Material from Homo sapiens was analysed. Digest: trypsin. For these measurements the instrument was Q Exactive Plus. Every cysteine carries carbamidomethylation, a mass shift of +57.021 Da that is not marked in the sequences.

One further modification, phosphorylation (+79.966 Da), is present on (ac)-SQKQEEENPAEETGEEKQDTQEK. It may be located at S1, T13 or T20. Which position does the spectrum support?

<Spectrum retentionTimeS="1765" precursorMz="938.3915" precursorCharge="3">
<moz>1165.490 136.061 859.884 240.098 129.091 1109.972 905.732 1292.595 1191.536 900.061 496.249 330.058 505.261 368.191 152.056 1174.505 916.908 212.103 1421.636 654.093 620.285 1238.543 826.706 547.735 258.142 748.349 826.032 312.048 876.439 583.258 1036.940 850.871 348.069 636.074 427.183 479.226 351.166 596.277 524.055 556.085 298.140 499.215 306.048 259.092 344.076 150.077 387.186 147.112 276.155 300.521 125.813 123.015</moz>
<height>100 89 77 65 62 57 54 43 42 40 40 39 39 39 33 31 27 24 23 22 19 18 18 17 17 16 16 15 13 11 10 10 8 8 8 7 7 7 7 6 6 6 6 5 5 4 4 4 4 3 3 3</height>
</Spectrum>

The ion evidence from y15^2 at 859.884, y16^2 at 916.908 and y11 at 1292.595 matches a modified S1 and not a modification on T13. Take y15^2 at 859.884, y10 at 1191.536 and y11 at 1292.595: this evidence fits S1 and not T20. S1 is the site: (ac)-S(ph)QKQEEENPAEETGEEKQDTQEK.

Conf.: 99%
Annotation: [(147.11, "y1"), (276.16, "y2"), (505.26, "y4"), (620.29, "y5"), (748.35, "y6"), (876.44, "y7"), (1191.54, "y10"), (596.28, "y10^2"), (1292.60, "y11"), (1421.64, "y12"), (859.88, "y15^2"), (916.91, "y16^2"), (1174.51, "y20^2"), (1238.54, "y21^2"), (826.03, "y21^3"), (258.14, "y2-H2O"), (387.19, "y3-NH3"), (850.87, "y15-H2O^2"), (1036.94, "y18-H2O^2"), (240.10, "b2-H3PO4"), (368.19, "b3-H3PO4"), (496.25, "b4-H3PO4"), (499.22, "b8-H3PO4^2"), (547.74, "b9-H3PO4^2"), (583.26, "b10-H3PO4^2"), (905.73, "p-H3PO4^3"), (212.10, "int. NP"), (259.09, "int. EE"), (298.14, "int. PAE"), (427.18, "int. PAEE")]